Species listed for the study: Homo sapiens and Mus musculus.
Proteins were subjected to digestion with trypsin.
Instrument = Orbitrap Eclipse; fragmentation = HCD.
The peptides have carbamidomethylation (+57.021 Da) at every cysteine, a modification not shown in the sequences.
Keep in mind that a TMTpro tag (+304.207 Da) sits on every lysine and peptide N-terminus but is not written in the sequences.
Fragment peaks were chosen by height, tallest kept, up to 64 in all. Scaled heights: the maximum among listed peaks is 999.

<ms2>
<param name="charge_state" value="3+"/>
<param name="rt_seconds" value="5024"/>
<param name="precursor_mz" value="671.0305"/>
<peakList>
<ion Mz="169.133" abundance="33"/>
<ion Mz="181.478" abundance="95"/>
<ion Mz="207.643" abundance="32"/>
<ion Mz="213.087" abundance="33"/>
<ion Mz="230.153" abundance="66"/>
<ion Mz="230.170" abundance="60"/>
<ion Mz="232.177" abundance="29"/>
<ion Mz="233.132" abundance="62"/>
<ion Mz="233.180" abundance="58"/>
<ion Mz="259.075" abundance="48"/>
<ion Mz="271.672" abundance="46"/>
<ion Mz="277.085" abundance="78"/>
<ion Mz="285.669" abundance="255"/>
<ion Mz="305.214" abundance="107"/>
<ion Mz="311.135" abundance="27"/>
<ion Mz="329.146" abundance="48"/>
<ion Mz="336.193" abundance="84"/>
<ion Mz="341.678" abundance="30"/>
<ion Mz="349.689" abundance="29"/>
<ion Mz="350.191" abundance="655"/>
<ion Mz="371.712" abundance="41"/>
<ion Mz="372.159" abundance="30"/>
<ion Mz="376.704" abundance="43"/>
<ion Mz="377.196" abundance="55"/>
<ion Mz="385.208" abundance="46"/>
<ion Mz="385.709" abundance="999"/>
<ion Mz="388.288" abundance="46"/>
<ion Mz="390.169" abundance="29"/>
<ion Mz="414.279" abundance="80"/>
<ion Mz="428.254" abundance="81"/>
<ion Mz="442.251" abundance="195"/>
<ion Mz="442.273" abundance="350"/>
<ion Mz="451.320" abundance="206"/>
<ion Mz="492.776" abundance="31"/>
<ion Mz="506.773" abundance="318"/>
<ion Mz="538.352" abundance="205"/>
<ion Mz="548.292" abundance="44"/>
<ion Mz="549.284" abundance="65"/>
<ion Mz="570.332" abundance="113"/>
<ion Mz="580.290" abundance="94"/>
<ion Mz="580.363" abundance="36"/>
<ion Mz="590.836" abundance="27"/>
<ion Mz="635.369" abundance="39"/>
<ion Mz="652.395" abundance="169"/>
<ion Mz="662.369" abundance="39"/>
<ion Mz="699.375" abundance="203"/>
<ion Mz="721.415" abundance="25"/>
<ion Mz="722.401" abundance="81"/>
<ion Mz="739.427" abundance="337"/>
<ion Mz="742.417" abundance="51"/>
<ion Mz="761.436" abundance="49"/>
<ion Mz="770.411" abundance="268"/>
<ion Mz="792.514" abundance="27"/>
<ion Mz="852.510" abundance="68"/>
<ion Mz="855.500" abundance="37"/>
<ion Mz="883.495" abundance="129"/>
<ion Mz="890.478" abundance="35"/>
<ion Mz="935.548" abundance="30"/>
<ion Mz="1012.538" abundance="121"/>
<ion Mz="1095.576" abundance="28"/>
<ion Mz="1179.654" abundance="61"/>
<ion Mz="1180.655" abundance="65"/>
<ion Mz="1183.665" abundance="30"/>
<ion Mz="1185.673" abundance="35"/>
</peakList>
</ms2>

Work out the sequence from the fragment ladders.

The precursor at m/z 671.0305, charge 3+, has a neutral mass of 2010.070 Da.

y ladder, read from the C-terminal end, beginning with water plus a proton (19.018):
y1 451.320: +432.302 = K(+304.21)
y2 538.352: +87.032 = S
y3 652.395: +114.043 = N
y4 739.427: +87.032 = S
y5 852.510: +113.083 = L/I
Last y ion to MH+: 1158.57 = residues left unassigned

The b ions, taken from the N-terminus, build up from a proton (1.007):
b1 442.273: +441.266 = H with the terminal +304.21
b2 570.332: +128.059 = Q
b3 699.375: +129.043 = E
b4 770.411: +71.036 = A
b5 883.495: +113.084 = L/I
b6 1012.538: +129.043 = E

b 1012.538 plus y 852.510 differs from the neutral mass plus two protons by 147.04 = M(+15.99)

Spectrum assigned to HQEALEM(+15.99)ISNSK (calc. 2010.070 Da). These steps cannot tell L from I.

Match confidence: secure, 99%
Explained peaks: 451.320 = y1 +K | 538.352 = y2 +S | 652.395 = y3 +N | 739.427 = y4 +S | 852.510 = y5 +I | 442.273 = b1 +H | 570.332 = b2 +Q | 285.669 = b2(2+) | 699.375 = b3 +E | 350.191 = b3(2+) | 770.411 = b4 +A | 385.709 = b4(2+) | 883.495 = b5 +L | 442.251 = b5(2+) | 1012.538 = b6 +E | 506.773 = b6(2+) | 580.290 = b7(2+) +M(+15.99) | 635.369 = y3-17 | 721.415 = y4-18 | 722.401 = y4-17 | 935.548 = y6-64 | 341.678 = b3-17(2+) | 376.704 = b4-18(2+) | 377.196 = b4-17(2+) | 1095.576 = b7-64 | 414.279 = a1 | 742.417 = a4 | 855.500 = a5 | 259.075 = internal EM(+15.99)-18 | 277.085 = internal EM(+15.99) | 311.135 = internal QEA-18 | 329.146 = internal QEA | 372.159 = internal LEM(+15.99)-18 | 390.169 = internal LEM(+15.99) | 305.214 = intact tag